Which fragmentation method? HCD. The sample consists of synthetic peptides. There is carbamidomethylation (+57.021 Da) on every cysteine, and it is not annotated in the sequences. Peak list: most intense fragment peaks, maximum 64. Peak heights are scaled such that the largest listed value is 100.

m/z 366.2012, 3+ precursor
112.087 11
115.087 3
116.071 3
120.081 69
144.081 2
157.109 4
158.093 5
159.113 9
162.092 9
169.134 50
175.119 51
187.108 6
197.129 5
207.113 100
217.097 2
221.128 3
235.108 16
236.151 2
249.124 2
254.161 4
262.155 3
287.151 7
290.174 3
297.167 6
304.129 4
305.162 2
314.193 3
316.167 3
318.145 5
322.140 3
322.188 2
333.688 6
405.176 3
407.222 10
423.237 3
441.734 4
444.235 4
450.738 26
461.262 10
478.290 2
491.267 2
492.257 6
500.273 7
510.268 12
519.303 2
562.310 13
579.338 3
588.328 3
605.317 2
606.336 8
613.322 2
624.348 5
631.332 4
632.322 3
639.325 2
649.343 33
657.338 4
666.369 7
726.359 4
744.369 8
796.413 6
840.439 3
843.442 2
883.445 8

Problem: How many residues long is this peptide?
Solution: Number of residues: 9.

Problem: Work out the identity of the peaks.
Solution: y1 at 175.119; y3 at 478.290; y4 at 579.338; y4++ at 290.174; y5 at 666.369; y5++ at 333.688; y6++ at 407.222; y7++ at 450.738; y8++ at 500.273; b2 at 197.129; y1-H2O at 157.109; y1-NH3 at 158.093; y2-NH3 at 314.193; y3-NH3 at 461.262; y4-NH3 at 562.310; y5-NH3 at 649.343; y6-NH3 at 796.413; y7-NH3 at 883.445; y7-H2O++ at 441.734; y8-H2O++ at 491.267; a2 at 169.134; VS-CO internal at 159.113; VS internal at 187.108; SF-CO internal at 207.113; SF-H2O internal at 217.097; TF-CO internal at 221.128; SF internal at 235.108; TF internal at 249.124; SFS-H2O internal at 304.129; SFS internal at 322.140; STFR internal at 492.257; imm. R-NH3 at 112.087; imm. F at 120.081

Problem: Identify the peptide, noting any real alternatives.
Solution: PVSFSTFRR
Assignment confidence: firm, 99%